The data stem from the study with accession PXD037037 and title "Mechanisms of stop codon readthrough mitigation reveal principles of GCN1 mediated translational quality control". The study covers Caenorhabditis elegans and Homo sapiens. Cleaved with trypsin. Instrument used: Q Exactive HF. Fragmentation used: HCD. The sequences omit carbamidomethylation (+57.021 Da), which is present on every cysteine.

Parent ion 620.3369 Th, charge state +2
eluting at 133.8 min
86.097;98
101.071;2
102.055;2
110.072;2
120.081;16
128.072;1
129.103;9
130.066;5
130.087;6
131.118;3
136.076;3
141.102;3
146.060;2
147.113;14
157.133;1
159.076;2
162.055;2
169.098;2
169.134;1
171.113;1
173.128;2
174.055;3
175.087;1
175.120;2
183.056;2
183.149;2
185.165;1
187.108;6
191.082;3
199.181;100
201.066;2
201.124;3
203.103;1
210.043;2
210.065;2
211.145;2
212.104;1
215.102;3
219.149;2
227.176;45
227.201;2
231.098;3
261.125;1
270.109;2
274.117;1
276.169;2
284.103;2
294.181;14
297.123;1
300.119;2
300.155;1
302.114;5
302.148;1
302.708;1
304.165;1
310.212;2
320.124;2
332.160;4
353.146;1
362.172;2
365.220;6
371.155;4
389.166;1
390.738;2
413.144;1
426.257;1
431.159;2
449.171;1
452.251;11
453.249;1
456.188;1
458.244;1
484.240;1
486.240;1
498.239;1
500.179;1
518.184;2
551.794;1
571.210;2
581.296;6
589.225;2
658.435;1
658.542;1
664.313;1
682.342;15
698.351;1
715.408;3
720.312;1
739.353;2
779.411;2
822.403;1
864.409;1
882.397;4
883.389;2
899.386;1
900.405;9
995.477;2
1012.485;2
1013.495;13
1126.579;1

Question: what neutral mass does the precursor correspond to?
1238.659 Da; that is (m/z − 1.00728) times 2.

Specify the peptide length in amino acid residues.
A total of 10 residues.

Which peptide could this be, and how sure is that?
LIIW(diox)TESAFK
Probability: 90%
Other candidates: none

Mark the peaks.
147.113 = y1+, 294.181 = y2+, 365.220 = y3+, 452.251 = y4+, 581.296 = y5+, 682.342 = y6+, 900.405 = y7+, 1013.495 = y8+, 1126.579 = y9+, 227.176 = b2+, 129.103 = y1-H2O+, 130.087 = y1-NH3+, 276.169 = y2-H2O+, 882.397 = y7-H2O+, 883.389 = y7-NH3+, 995.477 = y8-H2O+, 199.181 = a2+, 159.076 = internal SA, 203.103 = internal TE-CO, 231.098 = internal TE, 302.114 = internal W(diox)T-H2O, 304.165 = internal IW(diox)-CO, 320.124 = internal W(diox)T, 332.160 = internal IW(diox), 389.166 = internal TESA, 86.097 = L/I immonium, 102.055 = E immonium, 120.081 = F immonium

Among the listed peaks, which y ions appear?
y1, y2, y3, y4, y5, y6, y7, y8 and y9.

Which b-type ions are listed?
b2.

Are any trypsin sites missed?
No site was missed.